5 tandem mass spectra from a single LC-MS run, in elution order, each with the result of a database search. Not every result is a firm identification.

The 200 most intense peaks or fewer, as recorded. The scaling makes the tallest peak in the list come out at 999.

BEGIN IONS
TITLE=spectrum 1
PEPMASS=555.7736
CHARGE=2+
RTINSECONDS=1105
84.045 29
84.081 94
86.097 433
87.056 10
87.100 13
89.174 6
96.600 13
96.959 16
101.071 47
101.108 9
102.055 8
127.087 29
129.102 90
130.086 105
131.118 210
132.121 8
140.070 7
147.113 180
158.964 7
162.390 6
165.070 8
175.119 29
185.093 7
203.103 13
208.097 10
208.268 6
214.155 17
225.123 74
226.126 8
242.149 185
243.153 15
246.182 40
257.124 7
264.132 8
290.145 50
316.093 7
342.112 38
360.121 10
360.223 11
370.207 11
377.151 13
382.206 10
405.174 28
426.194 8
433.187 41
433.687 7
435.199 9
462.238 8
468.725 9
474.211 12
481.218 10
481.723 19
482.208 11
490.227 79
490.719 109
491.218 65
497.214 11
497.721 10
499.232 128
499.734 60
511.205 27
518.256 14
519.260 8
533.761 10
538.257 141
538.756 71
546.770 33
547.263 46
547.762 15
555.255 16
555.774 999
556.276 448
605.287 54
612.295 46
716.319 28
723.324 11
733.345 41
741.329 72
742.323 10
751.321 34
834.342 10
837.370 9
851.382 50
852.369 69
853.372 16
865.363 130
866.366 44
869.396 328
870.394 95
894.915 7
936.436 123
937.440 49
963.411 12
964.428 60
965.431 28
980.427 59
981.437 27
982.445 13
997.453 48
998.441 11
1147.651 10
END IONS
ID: LQQETENVK + a sodium ion in place of a proton (+21.982 Da) (site open)
Est. probability: 90%
Runners-up: -
Species: Homo sapiens | Measured neutral mass: 1109.533 Da
Fragment ions:
84.05 → Imm-E-H2O
84.08 → Imm-K-NH3
86.10 → Imm-L/I
87.06 → Imm-N
87.10 → Imm-L/I 13C
101.07 → Imm-Q
101.11 → Imm-K
102.06 → Imm-E
129.10 → y1-H2O
130.09 → y1-NH3
147.11 → y1
214.16 → a2
225.12 → b2-NH3
226.13 → b2-NH3 13C
242.15 → b2
243.15 → b2 13C
246.18 → y2
257.12 → QQ internal
360.22 → y3
370.21 → b3
426.19 → y7-H2O++
435.20 → y7++
490.23 → y8-H2O++
490.72 → y8-NH3++
491.22 → y8-NH3++ 13C
499.23 → y8++
499.73 → y8++ 13C
546.77 → precursor-H2O++
547.26 → precursor-NH3++
547.76 → precursor-NH3++ 13C
555.77 → precursor++
556.28 → precursor++ 13C
612.30 → y5
723.32 → y6-H2O
741.33 → y6
751.32 → b6
837.37 → a7
851.38 → y7-H2O
852.37 → y7-NH3
853.37 → y7-NH3 13C
865.36 → b7
866.37 → b7 13C
869.40 → y7
870.39 → y7 13C
936.44 → a8
937.44 → a8 13C
964.43 → b8
965.43 → b8 13C
980.43 → y8-NH3
981.44 → y8-NH3 13C
982.45 → y8-NH3 13C2
997.45 → y8

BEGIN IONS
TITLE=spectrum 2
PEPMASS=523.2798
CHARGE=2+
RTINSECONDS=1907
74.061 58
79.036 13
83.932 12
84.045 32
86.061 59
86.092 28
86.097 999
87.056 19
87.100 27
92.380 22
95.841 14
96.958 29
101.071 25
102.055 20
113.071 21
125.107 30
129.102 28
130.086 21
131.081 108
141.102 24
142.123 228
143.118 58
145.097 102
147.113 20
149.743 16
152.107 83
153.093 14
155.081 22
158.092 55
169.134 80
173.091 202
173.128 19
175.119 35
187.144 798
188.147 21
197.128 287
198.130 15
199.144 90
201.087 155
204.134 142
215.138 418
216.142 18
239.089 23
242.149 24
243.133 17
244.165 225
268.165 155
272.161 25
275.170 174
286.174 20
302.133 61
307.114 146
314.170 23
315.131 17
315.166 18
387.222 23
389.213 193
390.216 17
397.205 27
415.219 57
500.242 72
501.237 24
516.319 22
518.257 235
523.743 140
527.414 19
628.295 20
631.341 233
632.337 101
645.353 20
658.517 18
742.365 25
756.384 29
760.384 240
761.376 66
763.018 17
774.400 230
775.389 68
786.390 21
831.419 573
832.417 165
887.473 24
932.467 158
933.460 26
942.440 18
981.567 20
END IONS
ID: unknown
Measured neutral mass: 1044.545 Da

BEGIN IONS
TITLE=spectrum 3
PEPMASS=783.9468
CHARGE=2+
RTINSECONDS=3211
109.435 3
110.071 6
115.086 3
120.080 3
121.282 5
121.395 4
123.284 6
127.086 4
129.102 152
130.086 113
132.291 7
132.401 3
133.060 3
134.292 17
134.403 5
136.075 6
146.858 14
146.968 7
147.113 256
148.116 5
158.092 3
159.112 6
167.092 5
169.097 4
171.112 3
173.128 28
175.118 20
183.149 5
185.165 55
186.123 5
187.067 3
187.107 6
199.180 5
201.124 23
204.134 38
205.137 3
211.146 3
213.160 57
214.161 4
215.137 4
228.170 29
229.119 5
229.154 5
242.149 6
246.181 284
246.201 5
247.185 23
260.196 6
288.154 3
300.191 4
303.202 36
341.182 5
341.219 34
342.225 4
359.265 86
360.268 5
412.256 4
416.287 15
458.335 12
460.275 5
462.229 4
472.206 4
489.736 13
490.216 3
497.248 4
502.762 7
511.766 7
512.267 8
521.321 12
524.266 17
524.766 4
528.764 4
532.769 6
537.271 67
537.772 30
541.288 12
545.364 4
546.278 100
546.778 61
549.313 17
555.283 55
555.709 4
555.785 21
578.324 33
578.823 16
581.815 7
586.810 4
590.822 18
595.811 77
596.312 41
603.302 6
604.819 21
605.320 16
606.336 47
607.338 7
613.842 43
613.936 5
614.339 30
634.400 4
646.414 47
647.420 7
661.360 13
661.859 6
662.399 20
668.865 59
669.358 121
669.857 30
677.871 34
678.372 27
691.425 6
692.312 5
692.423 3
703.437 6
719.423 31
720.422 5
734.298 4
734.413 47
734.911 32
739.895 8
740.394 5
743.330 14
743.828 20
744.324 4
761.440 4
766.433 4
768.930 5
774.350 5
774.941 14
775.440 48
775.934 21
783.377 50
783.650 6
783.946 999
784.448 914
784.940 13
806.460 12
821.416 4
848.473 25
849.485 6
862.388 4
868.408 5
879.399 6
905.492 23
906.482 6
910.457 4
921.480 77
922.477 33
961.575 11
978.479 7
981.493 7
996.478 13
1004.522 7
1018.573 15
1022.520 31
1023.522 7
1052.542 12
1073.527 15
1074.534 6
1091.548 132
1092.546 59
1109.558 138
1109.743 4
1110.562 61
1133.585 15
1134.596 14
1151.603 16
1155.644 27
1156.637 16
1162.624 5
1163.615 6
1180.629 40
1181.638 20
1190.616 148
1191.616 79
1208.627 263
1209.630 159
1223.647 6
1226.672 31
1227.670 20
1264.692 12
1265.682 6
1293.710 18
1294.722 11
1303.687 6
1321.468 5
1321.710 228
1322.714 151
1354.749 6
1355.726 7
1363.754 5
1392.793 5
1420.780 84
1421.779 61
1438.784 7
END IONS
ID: VLQAH[+57.0215]ISDTSVIVK
Est. probability: 55%
Runners-up: VLQAHISD[+57.0215]TSVIVK (10%)
Measured neutral mass: 1565.879 Da
Fragment ions (top candidate):
110.07 → Imm-H
129.10 → y1-H2O
130.09 → y1-NH3
147.11 → y1
148.12 → y1 13C
159.11 → SV-CO internal
169.10 → SV-H2O internal
173.13 → IS-CO internal
185.17 → a2
187.11 → SV internal
201.12 → IS internal
213.16 → b2
214.16 → b2 13C
228.17 → y2-H2O
229.15 → y2-NH3
242.15 → LQ internal
246.18 → y2
247.19 → y2 13C
288.15 → TSV internal
300.19 → SVI internal
341.22 → b3
342.23 → b3 13C
359.27 → y3
360.27 → y3 13C
412.26 → b4
458.34 → y4
502.76 → b9-H2O++
511.77 → b9++
512.27 → b9++ 13C
545.36 → y5
546.28 → b10-H2O++
546.78 → b10-H2O++ 13C
555.28 → b10++
555.79 → b10++ 13C
578.32 → y10++
578.82 → y10++ 13C
595.81 → b11-H2O++
596.31 → b11-H2O++ 13C
604.82 → b11++
605.32 → b11++ 13C
606.34 → b5
607.34 → b5 13C
613.84 → y11++
614.34 → y11++ 13C
646.41 → y6
647.42 → y6 13C
661.36 → b12++
661.86 → b12++ 13C
668.87 → y12-H2O++
669.36 → y12-NH3++
669.86 → y12-NH3++ 13C
677.87 → y12++
678.37 → y12++ 13C
691.43 → a6
692.42 → a6 13C
719.42 → b6
720.42 → b6 13C
734.41 → y13++
734.91 → y13++ 13C
761.44 → y7
774.94 → precursor-H2O++
775.44 → precursor-NH3++
783.95 → precursor++
784.45 → precursor++ 13C
848.47 → y8
921.48 → b8
922.48 → b8 13C
1004.52 → b9-H2O
1022.52 → b9
1023.52 → b9 13C
1091.55 → b10-H2O
1092.55 → b10-H2O 13C
1109.56 → b10
1110.56 → b10 13C
1155.64 → y10
1180.63 → a11
1181.64 → a11 13C
1190.62 → b11-H2O
1191.62 → b11-H2O 13C
1208.63 → b11
1209.63 → b11 13C
1226.67 → y11
1227.67 → y11 13C
1293.71 → a12
1294.72 → a12 13C
1321.71 → b12
1322.71 → b12 13C
1392.79 → a13
1420.78 → b13
1421.78 → b13 13C

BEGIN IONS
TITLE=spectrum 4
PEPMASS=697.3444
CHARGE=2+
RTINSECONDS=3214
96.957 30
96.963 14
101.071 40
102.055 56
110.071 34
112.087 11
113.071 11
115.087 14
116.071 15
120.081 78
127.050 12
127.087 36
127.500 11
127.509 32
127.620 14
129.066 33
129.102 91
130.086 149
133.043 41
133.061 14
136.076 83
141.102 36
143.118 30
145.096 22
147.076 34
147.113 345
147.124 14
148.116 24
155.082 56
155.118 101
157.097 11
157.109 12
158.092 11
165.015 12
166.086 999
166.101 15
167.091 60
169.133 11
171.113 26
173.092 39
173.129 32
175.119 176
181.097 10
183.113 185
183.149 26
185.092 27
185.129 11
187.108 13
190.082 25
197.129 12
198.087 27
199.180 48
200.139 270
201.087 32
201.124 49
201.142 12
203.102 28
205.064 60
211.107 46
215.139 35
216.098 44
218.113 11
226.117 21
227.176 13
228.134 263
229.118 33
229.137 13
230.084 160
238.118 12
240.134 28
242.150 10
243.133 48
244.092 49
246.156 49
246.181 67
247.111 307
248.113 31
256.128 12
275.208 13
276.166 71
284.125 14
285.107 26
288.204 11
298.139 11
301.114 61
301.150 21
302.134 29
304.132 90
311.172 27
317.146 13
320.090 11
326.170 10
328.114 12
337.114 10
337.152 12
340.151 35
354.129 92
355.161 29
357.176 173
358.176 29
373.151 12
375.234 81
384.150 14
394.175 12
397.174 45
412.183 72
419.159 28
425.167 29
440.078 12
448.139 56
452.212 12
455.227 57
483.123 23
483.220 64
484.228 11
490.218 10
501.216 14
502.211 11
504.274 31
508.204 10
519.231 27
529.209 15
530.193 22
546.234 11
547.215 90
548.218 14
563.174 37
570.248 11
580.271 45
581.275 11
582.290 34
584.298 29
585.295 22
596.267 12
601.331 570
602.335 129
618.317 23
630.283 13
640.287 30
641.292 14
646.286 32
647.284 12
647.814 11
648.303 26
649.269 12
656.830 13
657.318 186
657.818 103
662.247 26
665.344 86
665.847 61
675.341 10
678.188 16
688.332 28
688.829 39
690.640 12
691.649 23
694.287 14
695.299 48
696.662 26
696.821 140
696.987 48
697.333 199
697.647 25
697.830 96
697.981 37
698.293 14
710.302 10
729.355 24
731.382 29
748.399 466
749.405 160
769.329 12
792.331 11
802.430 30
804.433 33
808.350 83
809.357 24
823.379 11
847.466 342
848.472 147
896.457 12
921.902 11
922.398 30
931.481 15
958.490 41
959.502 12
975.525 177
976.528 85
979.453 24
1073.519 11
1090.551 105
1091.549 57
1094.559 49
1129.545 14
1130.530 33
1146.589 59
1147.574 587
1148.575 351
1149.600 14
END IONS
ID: VM[+15.9949]GN[+0.9840]QVFPEVTR
Est. probability: 99%
Runners-up: -
Precursor mass error: +2.5 ppm | Species: Homo sapiens | Measured neutral mass: 1392.674 Da
Fragment ions:
101.07 → Imm-Q
102.06 → Imm-E
112.09 → Imm-R-NH3
120.08 → Imm-F
157.11 → y1-H2O
158.09 → y1-NH3
175.12 → y1
183.11 → b2-CH4SO
240.13 → b3-CH4SO
247.11 → b2
248.11 → b2 13C
276.17 → y2
301.11 → GN[+0.9840]Q internal
304.13 → b3
320.09 → M[+15.9949]GN[+0.9840] internal
326.17 → PEV internal
355.16 → b4-CH4SO
375.23 → y3
419.16 → b4
483.22 → b5-CH4SO
484.23 → b5-CH4SO 13C
504.27 → y4
529.21 → b5-H2O
530.19 → b5-NH3
547.22 → b5
548.22 → b5 13C
582.29 → b6-CH4SO
584.30 → y5-NH3
601.33 → y5
602.34 → y5 13C
646.29 → b6
647.28 → b6 13C
647.81 → y11++
665.34 → precursor-CH4SO++
665.85 → precursor-CH4SO++ 13C
688.33 → precursor-H2O++
688.83 → precursor-NH3++
729.36 → b7-CH4SO
748.40 → y6
749.41 → y6 13C
847.47 → y7
848.47 → y7 13C
958.49 → y8-NH3
959.50 → y8-NH3 13C
975.53 → y8
976.53 → y8 13C
1073.52 → y9-NH3
1090.55 → y9
1091.55 → y9 13C
1147.57 → y10
1148.58 → y10 13C

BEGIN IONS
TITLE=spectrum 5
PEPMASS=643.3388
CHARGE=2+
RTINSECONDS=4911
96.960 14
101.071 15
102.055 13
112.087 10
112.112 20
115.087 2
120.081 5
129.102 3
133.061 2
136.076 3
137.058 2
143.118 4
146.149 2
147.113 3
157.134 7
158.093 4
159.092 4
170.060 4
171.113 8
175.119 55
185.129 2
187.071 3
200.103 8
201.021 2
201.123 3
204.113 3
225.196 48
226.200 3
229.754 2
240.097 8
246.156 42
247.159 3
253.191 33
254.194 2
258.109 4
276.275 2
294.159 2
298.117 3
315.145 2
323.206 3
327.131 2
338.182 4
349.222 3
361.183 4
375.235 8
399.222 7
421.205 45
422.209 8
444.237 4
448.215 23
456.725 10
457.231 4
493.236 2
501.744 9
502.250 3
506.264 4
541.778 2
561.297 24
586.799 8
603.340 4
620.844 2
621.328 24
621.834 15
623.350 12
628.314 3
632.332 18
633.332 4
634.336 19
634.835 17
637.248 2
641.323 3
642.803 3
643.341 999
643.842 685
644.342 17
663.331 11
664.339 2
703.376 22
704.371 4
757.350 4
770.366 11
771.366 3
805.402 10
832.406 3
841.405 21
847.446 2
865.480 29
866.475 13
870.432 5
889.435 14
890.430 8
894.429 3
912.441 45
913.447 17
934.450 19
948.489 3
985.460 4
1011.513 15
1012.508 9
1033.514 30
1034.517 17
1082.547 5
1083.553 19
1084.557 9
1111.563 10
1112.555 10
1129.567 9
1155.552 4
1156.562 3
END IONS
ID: LGLDIEIATYR with a sodium ion in place of a proton (+21.982 Da) (unlocalised)
Est. probability: 90%
Runners-up: -
Measured neutral mass: 1284.663 Da
Fragment ions:
102.06 → Imm-E
112.09 → Imm-R-NH3
136.08 → Imm-Y
143.12 → a2
158.09 → y1-NH3
171.11 → b2
175.12 → y1
338.18 → y2
421.21 → b4
422.21 → b4 13C
493.24 → y4-NH3
501.74 → y8++
502.25 → y8++ 13C
586.80 → y10++
623.35 → y5
634.34 → precursor-H2O++
634.84 → precursor-H2O++ 13C
643.34 → precursor++
643.84 → precursor++ 13C
644.34 → precursor++ 13C2
663.33 → b6
664.34 → b6 13C
847.45 → b8
865.48 → y7
985.46 → y8-NH3
1111.56 → b10

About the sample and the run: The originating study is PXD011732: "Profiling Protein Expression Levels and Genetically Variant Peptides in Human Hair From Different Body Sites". Origin (species): Homo sapiens. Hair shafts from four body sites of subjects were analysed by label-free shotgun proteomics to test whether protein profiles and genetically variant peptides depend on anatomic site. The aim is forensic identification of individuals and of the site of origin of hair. Proteins were cut into peptides with trypsin. For these measurements the instrument was Q Exactive and fragmentation was done by HCD.